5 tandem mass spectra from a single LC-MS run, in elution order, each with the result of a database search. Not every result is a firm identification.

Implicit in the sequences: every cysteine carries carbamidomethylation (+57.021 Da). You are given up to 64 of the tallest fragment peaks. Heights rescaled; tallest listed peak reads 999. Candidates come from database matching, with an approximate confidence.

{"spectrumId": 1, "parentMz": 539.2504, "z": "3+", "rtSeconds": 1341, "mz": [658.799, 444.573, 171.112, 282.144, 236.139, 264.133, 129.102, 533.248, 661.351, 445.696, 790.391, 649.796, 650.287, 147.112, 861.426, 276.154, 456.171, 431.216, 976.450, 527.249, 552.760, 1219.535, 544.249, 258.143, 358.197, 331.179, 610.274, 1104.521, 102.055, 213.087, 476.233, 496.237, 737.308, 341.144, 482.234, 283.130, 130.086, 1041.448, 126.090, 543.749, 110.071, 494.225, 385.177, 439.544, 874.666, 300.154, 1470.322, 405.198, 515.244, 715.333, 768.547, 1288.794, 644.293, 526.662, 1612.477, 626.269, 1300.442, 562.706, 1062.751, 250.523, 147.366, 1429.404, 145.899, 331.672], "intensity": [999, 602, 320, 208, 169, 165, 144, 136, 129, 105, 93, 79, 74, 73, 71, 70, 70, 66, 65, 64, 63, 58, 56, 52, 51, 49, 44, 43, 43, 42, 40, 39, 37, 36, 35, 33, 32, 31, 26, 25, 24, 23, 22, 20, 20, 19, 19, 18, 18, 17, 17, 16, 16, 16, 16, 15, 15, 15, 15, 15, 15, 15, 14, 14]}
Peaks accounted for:
ion	m/z
immonium E	102.055
y1-H2O	129.102
y1-NH3	130.086
y1	147.112
internal-PD	213.087
y2-H2O	258.143
y2	276.154
b2-H2O	282.144
b2-NH3	283.130
b2	300.154
y6++	331.179
internal-PDQ	341.144
y3	405.198
y8++	431.216
internal-PDQD	456.171
y4	476.233
y13+++	482.234
b4-H2O	494.225
precursor-H2O+++	533.248
y10-H2O++	543.749
y10-NH3++	544.249
y10++	552.760
y11++	610.274
y12-H2O++	649.796
y12-NH3++	650.287
y12++	658.799
y6	661.351
b6-H2O	737.308
y7	790.391
y8	861.426
y9	976.450
y10	1104.521
y11	1219.535
Candidate: (+42.01)-EKPDQDAEGKAEEK 98%
Chemical formula: C66H106N18O29
Explained intensity: 61%
Source protein: Brain acid soluble protein 1 (BASP1, P80723)
Observed mass: 1614.729 Da

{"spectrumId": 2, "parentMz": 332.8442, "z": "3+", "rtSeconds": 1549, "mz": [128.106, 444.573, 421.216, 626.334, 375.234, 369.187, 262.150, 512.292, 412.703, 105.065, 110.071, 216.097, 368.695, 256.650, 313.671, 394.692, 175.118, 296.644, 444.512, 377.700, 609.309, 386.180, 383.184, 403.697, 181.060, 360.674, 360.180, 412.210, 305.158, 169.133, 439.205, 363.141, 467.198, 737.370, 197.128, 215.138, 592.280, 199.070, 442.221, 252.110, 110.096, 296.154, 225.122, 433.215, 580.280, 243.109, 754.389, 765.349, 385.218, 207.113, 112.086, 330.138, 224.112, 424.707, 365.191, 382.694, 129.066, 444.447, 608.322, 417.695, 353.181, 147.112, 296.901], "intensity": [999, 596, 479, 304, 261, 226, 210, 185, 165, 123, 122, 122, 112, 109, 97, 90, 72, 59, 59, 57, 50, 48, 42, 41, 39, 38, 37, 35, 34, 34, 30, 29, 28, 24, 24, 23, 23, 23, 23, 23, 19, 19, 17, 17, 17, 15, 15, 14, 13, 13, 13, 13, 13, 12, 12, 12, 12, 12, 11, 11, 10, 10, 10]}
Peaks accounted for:
ion	m/z
immonium H	110.071
immonium R-NH3	112.086
a1	128.106
y1	175.118
a2	215.138
internal-SQ	216.097
internal-NH-CO	224.112
b2-H2O	225.122
internal-QN	243.109
internal-NH	252.110
y4++	256.650
y2	262.150
y5-NH3++	305.158
y5++	313.671
internal-SQN	330.138
b3-H2O	353.181
internal-NHI	365.191
y6-H2O++	368.695
y6-NH3++	369.187
y3	375.234
y6++	377.700
y7-H2O++	412.210
y7-NH3++	412.703
y7++	421.216
internal-SQNH	467.198
y4	512.292
y5-H2O	608.322
y5-NH3	609.309
y5	626.334
y6-NH3	737.370
y6	754.389
Candidate: (+42.01)-LSQNHISR 99%
Chemical formula: C41H69N15O14
Explained intensity: 71%
Source protein: Prolargin (PRELP, P51888)
Observed mass: 995.511 Da

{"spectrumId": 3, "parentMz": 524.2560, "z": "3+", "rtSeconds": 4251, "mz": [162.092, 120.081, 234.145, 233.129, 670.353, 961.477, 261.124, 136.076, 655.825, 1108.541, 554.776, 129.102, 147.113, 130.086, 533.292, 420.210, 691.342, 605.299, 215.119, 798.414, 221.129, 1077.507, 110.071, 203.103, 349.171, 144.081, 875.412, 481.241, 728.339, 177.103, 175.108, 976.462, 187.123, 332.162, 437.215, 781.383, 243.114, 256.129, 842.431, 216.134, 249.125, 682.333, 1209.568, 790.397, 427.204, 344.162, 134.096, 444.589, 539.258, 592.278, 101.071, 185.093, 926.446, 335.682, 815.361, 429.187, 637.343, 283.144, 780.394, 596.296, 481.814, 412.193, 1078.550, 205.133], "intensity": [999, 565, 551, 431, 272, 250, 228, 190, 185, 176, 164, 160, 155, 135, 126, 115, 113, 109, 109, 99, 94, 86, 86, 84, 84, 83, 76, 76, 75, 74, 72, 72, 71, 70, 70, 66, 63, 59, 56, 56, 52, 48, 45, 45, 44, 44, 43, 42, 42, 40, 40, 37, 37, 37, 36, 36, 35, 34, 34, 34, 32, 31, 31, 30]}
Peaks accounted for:
ion	m/z
immonium Q	101.071
immonium H	110.071
immonium F	120.081
y1-H2O	129.102
y1-NH3	130.086
immonium Y	136.076
y1	147.113
a1	162.092
internal-TT-CO	175.108
internal-TT-H2O	185.093
internal-TT	203.103
y2-H2O	216.134
internal-TF-CO	221.129
a2	233.129
y2	234.145
b2-H2O	243.114
internal-TF	249.125
b2	261.124
y6++	335.682
b3-H2O	344.162
y3	349.171
y4	420.210
internal-YQH	429.187
internal-HLAD	437.215
y8++	481.241
y5	533.292
y9++	554.776
b5-H2O	592.278
y10-H2O++	596.296
y10++	605.299
y11++	655.825
y6	670.353
y12-H2O++	682.333
y12++	691.342
y7-H2O	780.394
y7-NH3	781.383
y7	798.414
y8	961.477
y9	1108.541
Candidate: (+42.01)-FATTFYQHLADSK 99%
Chemical formula: C73H103N17O22
Explained intensity: 82%
Source protein: Antithrombin-III (SERPINC1, P01008)
Observed mass: 1569.746 Da

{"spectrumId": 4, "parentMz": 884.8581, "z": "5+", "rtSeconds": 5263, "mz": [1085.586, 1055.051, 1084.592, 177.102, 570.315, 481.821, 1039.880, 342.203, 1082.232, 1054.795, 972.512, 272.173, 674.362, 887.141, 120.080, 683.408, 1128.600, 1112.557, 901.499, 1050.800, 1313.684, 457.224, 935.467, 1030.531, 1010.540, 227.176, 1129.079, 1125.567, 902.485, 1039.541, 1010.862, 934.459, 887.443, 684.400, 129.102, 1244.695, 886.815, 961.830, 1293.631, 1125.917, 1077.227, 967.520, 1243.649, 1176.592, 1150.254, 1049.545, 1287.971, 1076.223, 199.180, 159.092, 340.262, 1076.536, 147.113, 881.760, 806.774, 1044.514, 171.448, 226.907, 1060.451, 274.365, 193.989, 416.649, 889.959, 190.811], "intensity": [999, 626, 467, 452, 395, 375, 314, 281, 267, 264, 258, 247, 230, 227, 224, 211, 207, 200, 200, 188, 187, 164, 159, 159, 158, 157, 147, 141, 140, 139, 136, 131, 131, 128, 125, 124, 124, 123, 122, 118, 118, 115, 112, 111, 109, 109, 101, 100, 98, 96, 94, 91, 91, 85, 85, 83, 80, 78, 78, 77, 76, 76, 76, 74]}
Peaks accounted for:
ion	m/z
immonium F	120.080
y1-H2O	129.102
y1	147.113
immonium W	159.092
a2	177.102
b5++	272.173
y5	674.362
y24+++	886.815
y7	901.499
b8	934.459
b8 isotope	935.467
y8	972.512
b9-NH3	1030.531
b10	1176.592
Candidate: GFPIKEDFLEQSEQLFGAKPVSLTGKQEDDLANINQWVK via the M+1 peak 30%; GFPIKEDFLEQSEQLFGAKPVSLTGKQ(+0.98)EDDLANINQWVK 15%; GFPIKEDFLEQSEQLFGAKPVSLTGKQEDDLAN(+0.98)INQWVK 10%
Observed mass: 4419.254 Da (M+1 peak)

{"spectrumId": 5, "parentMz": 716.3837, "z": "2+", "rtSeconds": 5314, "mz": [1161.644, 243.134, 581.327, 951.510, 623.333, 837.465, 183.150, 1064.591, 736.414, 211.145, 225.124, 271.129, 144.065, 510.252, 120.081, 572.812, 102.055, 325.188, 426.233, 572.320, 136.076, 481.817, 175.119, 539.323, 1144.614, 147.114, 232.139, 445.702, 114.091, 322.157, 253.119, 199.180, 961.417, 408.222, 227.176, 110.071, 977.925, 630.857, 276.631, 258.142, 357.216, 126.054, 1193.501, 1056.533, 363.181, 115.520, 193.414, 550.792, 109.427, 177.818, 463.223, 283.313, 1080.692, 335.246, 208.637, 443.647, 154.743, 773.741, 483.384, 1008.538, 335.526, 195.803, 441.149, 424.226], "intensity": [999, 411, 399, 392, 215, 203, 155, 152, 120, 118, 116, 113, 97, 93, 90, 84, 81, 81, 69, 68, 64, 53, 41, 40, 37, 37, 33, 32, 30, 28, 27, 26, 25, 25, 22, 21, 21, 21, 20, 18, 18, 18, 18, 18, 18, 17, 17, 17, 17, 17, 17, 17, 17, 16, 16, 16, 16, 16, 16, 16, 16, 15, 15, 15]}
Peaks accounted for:
ion	m/z
immonium E	102.055
immonium F	120.081
a1	144.065
y1	175.119
internal-PL-CO	183.150
internal-II-CO	199.180
internal-PL	211.145
internal-II	227.176
y2	232.139
a2	243.134
b2-H2O	253.119
b2	271.129
internal-PLN	325.188
y3	363.181
internal-PLNT	426.233
y4	510.252
y10-H2O++	572.320
y10-NH3++	572.812
y10++	581.327
y5	623.333
y11++	630.857
y6	736.414
y7	837.465
y8	951.510
y9	1064.591
y10-NH3	1144.614
y10	1161.644
Candidate: (+42.01)-EVPLNTIIFMGR 99%
Chemical formula: C65H106N16O18S
Explained intensity: 82%
Source protein: Antithrombin-III (SERPINC1, P01008)
Observed mass: 1430.753 Da

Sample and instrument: The sample analysed here came from Homo sapiens. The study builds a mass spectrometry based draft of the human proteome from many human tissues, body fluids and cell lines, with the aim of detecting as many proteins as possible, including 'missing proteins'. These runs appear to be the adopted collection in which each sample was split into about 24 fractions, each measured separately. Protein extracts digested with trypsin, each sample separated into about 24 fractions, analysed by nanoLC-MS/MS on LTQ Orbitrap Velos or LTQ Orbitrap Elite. Proteolysis was carried out with trypsin. MS/MS fragmentation: HCD.